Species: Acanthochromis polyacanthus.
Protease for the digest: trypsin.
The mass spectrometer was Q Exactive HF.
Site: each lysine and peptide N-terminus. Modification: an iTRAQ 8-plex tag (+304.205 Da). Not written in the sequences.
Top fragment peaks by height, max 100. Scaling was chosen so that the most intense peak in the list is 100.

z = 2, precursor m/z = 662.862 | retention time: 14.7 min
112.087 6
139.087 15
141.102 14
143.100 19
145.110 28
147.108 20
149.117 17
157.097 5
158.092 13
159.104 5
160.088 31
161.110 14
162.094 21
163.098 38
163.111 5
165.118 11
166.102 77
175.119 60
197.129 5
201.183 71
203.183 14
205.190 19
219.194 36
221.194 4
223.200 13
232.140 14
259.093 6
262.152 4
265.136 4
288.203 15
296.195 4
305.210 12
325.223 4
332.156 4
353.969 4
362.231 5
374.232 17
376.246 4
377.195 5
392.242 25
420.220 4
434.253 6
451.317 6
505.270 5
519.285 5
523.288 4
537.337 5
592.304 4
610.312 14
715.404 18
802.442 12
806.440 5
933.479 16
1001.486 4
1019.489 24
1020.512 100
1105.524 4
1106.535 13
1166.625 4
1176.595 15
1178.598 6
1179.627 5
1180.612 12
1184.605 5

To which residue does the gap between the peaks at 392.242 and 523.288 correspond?
A gap of 131.046 fits methionine (M), residue mass 131.040.

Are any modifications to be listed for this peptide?
No.

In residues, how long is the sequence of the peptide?
10 residues.

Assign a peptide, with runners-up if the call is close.
- SMSPVVASSR - 99%

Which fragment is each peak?
112.087 is imm. R-NH3, 158.092 is y_1-NH3, 175.119 is y_1, 262.152 is y_2, 305.210 is tag ion, 332.156 is y_3-NH3, 392.242 is b_1, 420.220 is y_4, 505.270 is b_2-H2O, 519.285 is y_5, 523.288 is b_2, 592.304 is b_3-H2O, 610.312 is b_3, 715.404 is y_7, 802.442 is y_8, 806.440 is b_5, 933.479 is y_9

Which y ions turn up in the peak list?
y1, y2, y4, y5, y7, y8 and y9.

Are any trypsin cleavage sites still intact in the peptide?
None present.